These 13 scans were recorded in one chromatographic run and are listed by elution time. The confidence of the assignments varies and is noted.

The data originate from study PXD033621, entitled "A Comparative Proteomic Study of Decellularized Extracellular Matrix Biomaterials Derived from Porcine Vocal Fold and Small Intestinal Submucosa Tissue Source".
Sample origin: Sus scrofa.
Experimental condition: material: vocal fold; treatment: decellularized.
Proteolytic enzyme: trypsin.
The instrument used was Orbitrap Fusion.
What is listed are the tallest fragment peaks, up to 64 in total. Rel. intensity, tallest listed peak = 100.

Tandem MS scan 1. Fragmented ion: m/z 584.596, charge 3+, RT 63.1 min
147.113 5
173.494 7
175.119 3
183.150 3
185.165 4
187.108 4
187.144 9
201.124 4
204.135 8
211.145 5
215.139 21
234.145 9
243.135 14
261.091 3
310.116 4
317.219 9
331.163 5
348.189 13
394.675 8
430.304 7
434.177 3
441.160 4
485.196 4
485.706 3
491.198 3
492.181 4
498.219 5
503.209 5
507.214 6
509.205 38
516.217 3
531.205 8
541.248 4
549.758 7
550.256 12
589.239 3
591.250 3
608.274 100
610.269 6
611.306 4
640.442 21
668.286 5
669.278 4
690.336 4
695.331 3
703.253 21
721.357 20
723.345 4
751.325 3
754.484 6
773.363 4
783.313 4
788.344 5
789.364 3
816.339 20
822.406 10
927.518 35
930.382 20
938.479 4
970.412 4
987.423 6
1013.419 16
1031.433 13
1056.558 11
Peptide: FDMHGDINTIVC[Carboxymethyl]NSK
Confidence in the match: high
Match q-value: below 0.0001
Ions assigned: 147.113 -> y1 | 187.144 -> internal TI-CO | 215.139 -> internal TI | 234.145 -> y2 | 261.091 -> internal VC[Carboxymethyl] | 310.116 -> internal HGD | 331.163 -> y3-NH3 | 348.189 -> y3 | 441.160 -> internal DMHG | 491.198 -> y4-H2O | 492.181 -> y4-NH3 | 503.209 -> a4 | 507.214 -> b9-H2O(2+) | 509.205 -> y4 | 516.217 -> b9(2+) | 531.205 -> b4 | 591.250 -> y5-NH3 | 608.274 -> y5 | 703.253 -> b6 | 721.357 -> y6 | 788.344 -> a7 | 816.339 -> b7 | 822.406 -> y7 | 930.382 -> b8 | 1013.419 -> b9-H2O | 1031.433 -> b9

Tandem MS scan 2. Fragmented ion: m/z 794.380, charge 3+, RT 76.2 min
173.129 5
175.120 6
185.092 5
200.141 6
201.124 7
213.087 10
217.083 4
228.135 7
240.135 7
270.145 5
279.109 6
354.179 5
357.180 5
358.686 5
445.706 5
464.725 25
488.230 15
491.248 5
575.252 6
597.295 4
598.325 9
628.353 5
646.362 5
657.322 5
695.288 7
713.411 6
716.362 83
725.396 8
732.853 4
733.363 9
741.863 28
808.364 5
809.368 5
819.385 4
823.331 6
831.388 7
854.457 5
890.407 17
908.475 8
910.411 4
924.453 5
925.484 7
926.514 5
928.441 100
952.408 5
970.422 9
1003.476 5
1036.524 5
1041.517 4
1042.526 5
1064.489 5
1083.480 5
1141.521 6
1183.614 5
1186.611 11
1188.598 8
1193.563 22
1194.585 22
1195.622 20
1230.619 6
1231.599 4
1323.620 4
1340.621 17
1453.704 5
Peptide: VTGLFQKEC[Carboxymethyl]EFIPDPQQSEK
Confidence in the match: high
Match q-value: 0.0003
Ions assigned: 173.129 -> a2 | 185.092 -> internal PD-CO | 201.124 -> b2 | 213.087 -> internal PD | 217.083 -> internal SE | 240.135 -> b3-H2O | 354.179 -> internal PQQ | 358.686 -> y6(2+) | 464.725 -> y8(2+) | 491.248 -> y4 | 628.353 -> b6-H2O | 646.362 -> b6 | 716.362 -> y6 | 831.388 -> y7 | 910.411 -> y8-H2O | 928.441 -> y8 | 1041.517 -> y9 | 1042.526 -> y9 M+1 | 1141.521 -> y19(2+) | 1188.598 -> y10 | 1193.563 -> b10 | 1340.621 -> b11 | 1453.704 -> b12

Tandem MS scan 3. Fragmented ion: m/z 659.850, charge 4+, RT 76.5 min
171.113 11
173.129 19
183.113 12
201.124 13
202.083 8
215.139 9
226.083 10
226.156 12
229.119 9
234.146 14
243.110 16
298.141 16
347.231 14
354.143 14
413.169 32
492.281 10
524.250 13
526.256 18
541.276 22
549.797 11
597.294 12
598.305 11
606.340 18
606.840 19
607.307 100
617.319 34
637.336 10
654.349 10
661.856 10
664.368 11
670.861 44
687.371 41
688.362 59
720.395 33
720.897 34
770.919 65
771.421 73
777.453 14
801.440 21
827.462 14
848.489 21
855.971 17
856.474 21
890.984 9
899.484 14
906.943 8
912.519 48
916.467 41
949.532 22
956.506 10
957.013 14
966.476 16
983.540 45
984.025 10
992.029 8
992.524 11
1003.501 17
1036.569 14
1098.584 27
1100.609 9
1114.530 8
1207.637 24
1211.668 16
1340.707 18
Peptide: GLQNQIANSGLTVELDAPKPQDLSK
Confidence in the match: high
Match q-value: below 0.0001
Source protein: Keratin 18 (KRT18, A0A5G2RBD3)
Ions assigned: 171.113 -> b2 | 173.129 -> internal TV-CO | 183.113 -> internal TV-H2O | 201.124 -> internal TV | 202.083 -> internal NS | 215.139 -> internal LT | 226.156 -> internal PK | 229.119 -> internal VE | 234.146 -> y2 | 243.110 -> internal QN | 347.231 -> y3 | 492.281 -> y9(2+) | 524.250 -> b5-NH3 | 541.276 -> b5 | 549.797 -> y10(2+) | 606.340 -> y11(2+) | 606.840 -> y11(2+) M+1 | 637.336 -> b6-NH3 | 661.856 -> y12-H2O(2+) | 670.861 -> y12(2+) | 687.371 -> y6 | 720.395 -> y13(2+) | 720.897 -> y13(2+) M+1 | 770.919 -> y14(2+) | 771.421 -> y14(2+) M+1 | 827.462 -> y15(2+) | 855.971 -> y16(2+) | 856.474 -> y16(2+) M+1 | 890.984 -> y17-NH3(2+) | 899.484 -> y17(2+) | 912.519 -> y8 | 956.506 -> y18(2+) | 957.013 -> y18(2+) M+1 | 966.476 -> b10-NH3 | 992.029 -> y19(2+) | 992.524 -> y19(2+) M+1 | 1098.584 -> y10 | 1211.668 -> y11 | 1340.707 -> y12

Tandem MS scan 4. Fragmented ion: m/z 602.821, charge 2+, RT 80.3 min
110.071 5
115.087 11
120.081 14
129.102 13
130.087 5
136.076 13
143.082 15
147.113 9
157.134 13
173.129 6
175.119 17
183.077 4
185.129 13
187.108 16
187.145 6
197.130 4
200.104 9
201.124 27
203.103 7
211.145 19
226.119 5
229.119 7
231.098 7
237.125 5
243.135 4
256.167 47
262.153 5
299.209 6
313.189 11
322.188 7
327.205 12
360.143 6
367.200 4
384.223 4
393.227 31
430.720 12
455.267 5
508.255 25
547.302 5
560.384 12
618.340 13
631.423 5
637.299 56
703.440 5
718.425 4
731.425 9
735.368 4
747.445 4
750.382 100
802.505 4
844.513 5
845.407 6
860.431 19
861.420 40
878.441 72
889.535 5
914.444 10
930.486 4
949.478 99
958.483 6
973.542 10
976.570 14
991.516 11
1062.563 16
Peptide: AALAQLEDAFR
Confidence in the match: high
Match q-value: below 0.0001
Ions assigned: 115.087 -> a2 | 120.081 -> imm F | 143.082 -> b2 | 157.134 -> internal AL-CO | 175.119 -> y1 | 185.129 -> internal AL | 200.104 -> internal AQ | 243.135 -> internal LE | 256.167 -> b3 | 299.209 -> a4 | 313.189 -> internal LAQ | 322.188 -> y2 | 327.205 -> b4 | 384.223 -> internal ALAQ | 393.227 -> y3 | 430.720 -> y7-H2O(2+) | 455.267 -> b5 | 508.255 -> y4 | 637.299 -> y5 | 750.382 -> y6 | 860.431 -> y7-H2O | 861.420 -> y7-NH3 | 878.441 -> y7 | 949.478 -> y8 | 1062.563 -> y9
Further peaks fit a co-eluting peptide: DLSSVQTLLTK (2+), giving 147.113 -> y1 | 229.119 -> b2 | 703.440 -> y6 | 802.505 -> y7 | 889.535 -> y8 | 976.570 -> y9

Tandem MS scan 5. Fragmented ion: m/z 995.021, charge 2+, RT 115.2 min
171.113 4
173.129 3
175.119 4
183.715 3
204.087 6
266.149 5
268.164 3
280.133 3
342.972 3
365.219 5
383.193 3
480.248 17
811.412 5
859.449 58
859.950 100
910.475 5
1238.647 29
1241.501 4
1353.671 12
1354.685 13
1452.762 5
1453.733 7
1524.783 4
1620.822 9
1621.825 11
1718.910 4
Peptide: VATPPAVDPTEFFVLTER
Confidence in the match: fairly high
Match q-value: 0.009
Source protein: Small ribosomal subunit protein mS26 (MRPS26, F1S8A5)
Ions assigned: 171.113 -> b2 | 175.119 -> y1 | 266.149 -> internal PPA | 268.164 -> internal PAV | 365.219 -> internal PPAV | 383.193 -> internal PAVD | 480.248 -> internal PPAVD | 859.449 -> y15(2+) | 859.950 -> y15(2+) M+1 | 1238.647 -> y10 | 1353.671 -> y11 | 1354.685 -> b13-H2O | 1453.733 -> b14-H2O | 1620.822 -> y14 | 1621.825 -> y14 M+1

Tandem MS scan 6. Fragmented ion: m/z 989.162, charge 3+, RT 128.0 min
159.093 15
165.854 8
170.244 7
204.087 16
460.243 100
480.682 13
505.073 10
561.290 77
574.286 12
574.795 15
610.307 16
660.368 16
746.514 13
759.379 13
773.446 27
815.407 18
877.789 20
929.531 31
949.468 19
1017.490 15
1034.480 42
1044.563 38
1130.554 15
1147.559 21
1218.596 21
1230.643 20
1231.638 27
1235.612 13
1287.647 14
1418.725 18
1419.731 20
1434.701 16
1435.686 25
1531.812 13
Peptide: ILGQEGDASYLASEISTWDGVIVTPSEK
Confidence in the match: fairly high
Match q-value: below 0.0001
Ions assigned: 159.093 -> imm W | 460.243 -> y4 | 561.290 -> y5 | 660.368 -> y6 | 773.446 -> y7 | 929.531 -> y9 | 1034.480 -> b10 | 1044.563 -> y10 | 1130.554 -> b11-NH3 | 1147.559 -> b11 | 1218.596 -> b12 | 1230.643 -> y11 | 1231.638 -> y11 M+1 | 1418.725 -> y13 | 1419.731 -> y13 M+1 | 1434.701 -> b14 | 1531.812 -> y14

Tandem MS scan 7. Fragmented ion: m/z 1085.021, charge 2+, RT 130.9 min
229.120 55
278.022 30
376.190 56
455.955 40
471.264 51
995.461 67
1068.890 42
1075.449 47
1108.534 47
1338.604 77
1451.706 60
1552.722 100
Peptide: EVFIQTLDDLSWMDVETK
Confidence in the match: fairly high
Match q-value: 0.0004
Ions assigned: 229.120 -> b2 | 376.190 -> b3 | 471.264 -> b4-H2O | 995.461 -> y8 | 1108.534 -> y9 | 1338.604 -> y11 | 1451.706 -> y12 | 1552.722 -> y13

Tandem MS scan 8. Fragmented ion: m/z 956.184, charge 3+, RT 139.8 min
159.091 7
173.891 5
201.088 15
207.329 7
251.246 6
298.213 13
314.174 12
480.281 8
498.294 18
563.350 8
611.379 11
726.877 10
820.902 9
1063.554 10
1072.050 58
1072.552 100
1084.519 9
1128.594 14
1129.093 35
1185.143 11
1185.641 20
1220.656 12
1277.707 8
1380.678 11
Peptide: EALLALLPALSVSAHQSYAEWLQEVK
Confidence in the match: fairly high
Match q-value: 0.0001
Ions assigned: 159.091 -> imm W | 201.088 -> b2 | 298.213 -> internal ALL | 314.174 -> b3 | 480.281 -> b5-H2O | 498.294 -> b5 | 611.379 -> b6 | 1072.050 -> y19(2+) | 1072.552 -> y19(2+) M+1 | 1128.594 -> y20(2+) | 1129.093 -> y20(2+) M+1 | 1185.143 -> y21(2+) | 1185.641 -> y21(2+) M+1 | 1220.656 -> y22(2+) | 1380.678 -> y11

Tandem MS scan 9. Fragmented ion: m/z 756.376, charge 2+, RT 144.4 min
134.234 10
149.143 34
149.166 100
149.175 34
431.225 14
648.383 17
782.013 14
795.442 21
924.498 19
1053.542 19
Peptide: [Gln->pyro-Glu]-QLSFEEFSMLVAK
Confidence in the match: fairly high
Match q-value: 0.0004
Ions assigned: 648.383 -> y6 | 795.442 -> y7 | 924.498 -> y8 | 1053.542 -> y9

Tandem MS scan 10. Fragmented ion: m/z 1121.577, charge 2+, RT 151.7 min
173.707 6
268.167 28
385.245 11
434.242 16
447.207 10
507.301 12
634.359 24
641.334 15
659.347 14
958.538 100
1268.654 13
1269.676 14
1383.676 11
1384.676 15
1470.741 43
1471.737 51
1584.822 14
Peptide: ATLVC[Carboxymethyl]LISDFYPGAVTVTWK
Confidence in the match: fairly high
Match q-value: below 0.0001
Ions assigned: 268.167 -> b3-H2O | 385.245 -> b4 | 434.242 -> y3 | 634.359 -> y5 | 641.334 -> b6-H2O | 659.347 -> b6 | 958.538 -> y9 | 1470.741 -> y13 | 1471.737 -> y13 M+1

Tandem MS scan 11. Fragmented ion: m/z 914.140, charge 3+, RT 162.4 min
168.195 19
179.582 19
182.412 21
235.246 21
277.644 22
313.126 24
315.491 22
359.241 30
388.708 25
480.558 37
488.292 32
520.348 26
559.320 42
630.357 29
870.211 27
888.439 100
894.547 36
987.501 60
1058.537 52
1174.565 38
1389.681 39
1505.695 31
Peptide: QFPPILVVLASADSEDAVEEAAEALR
Confidence in the match: fairly high
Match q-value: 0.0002
Ions assigned: 359.241 -> y3 | 488.292 -> y4 | 520.348 -> internal PPILV | 559.320 -> y5 | 630.357 -> y6 | 888.439 -> y8 | 894.547 -> b8 | 987.501 -> y9 | 1058.537 -> y10

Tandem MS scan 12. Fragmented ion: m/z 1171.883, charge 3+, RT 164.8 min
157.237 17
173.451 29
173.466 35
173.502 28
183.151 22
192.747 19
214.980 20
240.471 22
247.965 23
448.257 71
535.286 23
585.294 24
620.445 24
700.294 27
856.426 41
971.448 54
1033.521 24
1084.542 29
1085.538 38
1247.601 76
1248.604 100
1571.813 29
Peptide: IEDNLITFVC[Carboxymethyl]ETATSSC[Carboxymethyl]PLIYLDGYTSPGFK
Confidence in the match: low
Ions assigned: 448.257 -> y4 | 535.286 -> y5 | 585.294 -> b5 | 856.426 -> y8 | 971.448 -> y9 | 1084.542 -> y10 | 1085.538 -> y10 M+1 | 1247.601 -> y11 | 1248.604 -> y11 M+1

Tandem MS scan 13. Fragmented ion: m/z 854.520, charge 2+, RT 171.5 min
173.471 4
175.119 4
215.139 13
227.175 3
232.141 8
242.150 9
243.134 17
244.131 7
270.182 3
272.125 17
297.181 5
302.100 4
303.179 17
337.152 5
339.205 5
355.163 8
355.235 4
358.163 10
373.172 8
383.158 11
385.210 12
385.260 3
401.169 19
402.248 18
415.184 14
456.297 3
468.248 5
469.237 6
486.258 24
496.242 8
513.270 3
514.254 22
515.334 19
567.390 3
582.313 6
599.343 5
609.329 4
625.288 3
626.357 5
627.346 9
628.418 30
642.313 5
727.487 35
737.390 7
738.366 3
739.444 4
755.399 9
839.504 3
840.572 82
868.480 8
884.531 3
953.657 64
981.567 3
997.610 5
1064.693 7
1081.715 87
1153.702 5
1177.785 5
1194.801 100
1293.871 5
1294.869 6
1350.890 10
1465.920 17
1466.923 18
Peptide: IEDGVLQILVLLVAGR
Confidence in the match: high
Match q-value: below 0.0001
Ions assigned: 175.119 -> y1 | 215.139 -> a2 | 227.175 -> internal IL | 232.141 -> y2 | 242.150 -> internal LQ | 243.134 -> b2 | 270.182 -> internal GVL | 272.125 -> internal DGV | 302.100 -> internal EDG | 303.179 -> y3 | 355.235 -> internal LQI | 358.163 -> b3 | 385.210 -> internal DGVL | 401.169 -> internal EDGV | 402.248 -> y4 | 415.184 -> b4 | 486.258 -> a5 | 496.242 -> b5-H2O | 514.254 -> b5 | 515.334 -> y5 | 609.329 -> b6-H2O | 628.418 -> y6 | 727.487 -> y7 | 737.390 -> b7-H2O | 738.366 -> b7-NH3 | 755.399 -> b7 | 840.572 -> y8 | 868.480 -> b8 | 953.657 -> y9 | 981.567 -> b9 | 1064.693 -> y10-NH3 | 1081.715 -> y10 | 1194.801 -> y11 | 1293.871 -> y12 | 1294.869 -> y12 M+1 | 1350.890 -> y13 | 1465.920 -> y14 | 1466.923 -> y14 M+1